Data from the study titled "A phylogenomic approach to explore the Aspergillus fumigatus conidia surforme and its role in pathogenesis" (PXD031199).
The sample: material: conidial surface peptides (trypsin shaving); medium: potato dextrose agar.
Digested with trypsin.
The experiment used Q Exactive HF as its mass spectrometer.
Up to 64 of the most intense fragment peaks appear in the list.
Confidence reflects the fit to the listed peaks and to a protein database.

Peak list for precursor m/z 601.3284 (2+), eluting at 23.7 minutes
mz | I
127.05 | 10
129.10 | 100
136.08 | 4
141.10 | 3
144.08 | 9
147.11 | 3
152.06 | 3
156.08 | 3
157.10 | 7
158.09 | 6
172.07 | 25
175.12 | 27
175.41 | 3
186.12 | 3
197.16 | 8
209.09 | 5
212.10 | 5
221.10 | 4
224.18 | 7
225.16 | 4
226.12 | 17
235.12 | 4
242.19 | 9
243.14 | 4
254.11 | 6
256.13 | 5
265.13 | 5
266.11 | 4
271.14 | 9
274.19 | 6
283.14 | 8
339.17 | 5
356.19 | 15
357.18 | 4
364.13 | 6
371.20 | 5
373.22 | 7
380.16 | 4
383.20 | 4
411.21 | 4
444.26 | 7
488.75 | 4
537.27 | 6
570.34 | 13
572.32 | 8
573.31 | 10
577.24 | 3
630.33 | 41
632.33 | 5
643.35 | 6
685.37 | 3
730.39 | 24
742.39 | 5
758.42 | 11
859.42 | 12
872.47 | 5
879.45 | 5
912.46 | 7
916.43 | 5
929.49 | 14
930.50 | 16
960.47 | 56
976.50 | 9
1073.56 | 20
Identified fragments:
175.12: y1
373.22: y3
444.26: y4
572.32: y5
643.35: y6
730.39: y7
859.42: y8
960.47: y9
1073.56: y10
537.27: y10++
242.19: b2
158.09: y1-NH3
356.19: y3-NH3
357.18: y7-NH3++
224.18: b2-H2O
225.16: b2-NH3
271.14: AQA internal
Assignment: KLTESAQAPTR (confident)
Chemical formula: C50H88N16O18
Calculated mass: 1200.6463 Da
Precursor mass error: -3.3 ppm
Measured neutral mass: 1200.642 Da
Residues whose order the peaks leave open: P9-T10